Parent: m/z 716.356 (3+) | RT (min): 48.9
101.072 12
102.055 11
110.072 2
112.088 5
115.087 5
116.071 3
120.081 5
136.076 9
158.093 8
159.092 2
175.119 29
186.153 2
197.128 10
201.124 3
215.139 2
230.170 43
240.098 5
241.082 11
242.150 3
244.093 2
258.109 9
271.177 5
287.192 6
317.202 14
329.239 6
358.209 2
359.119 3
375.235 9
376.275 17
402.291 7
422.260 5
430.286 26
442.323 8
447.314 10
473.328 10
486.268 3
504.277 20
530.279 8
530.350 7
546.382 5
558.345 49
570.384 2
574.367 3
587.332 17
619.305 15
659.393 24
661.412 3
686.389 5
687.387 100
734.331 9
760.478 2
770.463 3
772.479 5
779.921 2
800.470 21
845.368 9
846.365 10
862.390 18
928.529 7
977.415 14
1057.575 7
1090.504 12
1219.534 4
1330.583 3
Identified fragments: {"175.119": "y1", "375.235": "y3", "504.277": "y4", "619.305": "y5", "734.331": "y6", "862.390": "y7", "977.415": "y8", "1090.504": "y9", "1219.534": "y10", "317.202": "b1", "430.286": "b2", "558.345": "b3", "687.387": "b4", "800.470": "b5", "928.529": "b6", "1057.575": "b7", "158.093": "y1-NH3", "271.177": "y2-NH3", "358.209": "y3-NH3", "486.268": "y4-H2O", "845.368": "y7-NH3", "1330.583": "y11-NH3", "402.291": "a2", "530.350": "a3", "659.393": "a4", "772.479": "a5", "201.124": "int SL", "240.098": "int QE-H2O", "242.150": "int LQ", "244.093": "int DQ", "258.109": "int QE", "359.119": "int DQD", "101.072": "Imm-Q", "102.055": "Imm-E", "112.088": "Imm-R-NH3", "230.170": "whole tag", "846.365": "y7-NH3 isotope"}
Best hit: (+229.16)-SLQEIQELDQDDESLR
Reliability: 99%
Mods: a TMT 6/10/11-plex tag on the N-terminus
From protein: Rho GDP-dissociation inhibitor 1 (arhgdia, Q802W6)
Position in protein: 33-48
Protein's organism: Danio rerio

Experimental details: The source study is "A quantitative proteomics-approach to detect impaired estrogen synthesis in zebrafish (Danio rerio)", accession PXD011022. The sample was taken from Danio rerio. Recorded for this sample: material: testis; time: 21 days exposure. Proteolysis: trypsin. Instrument | Q Exactive.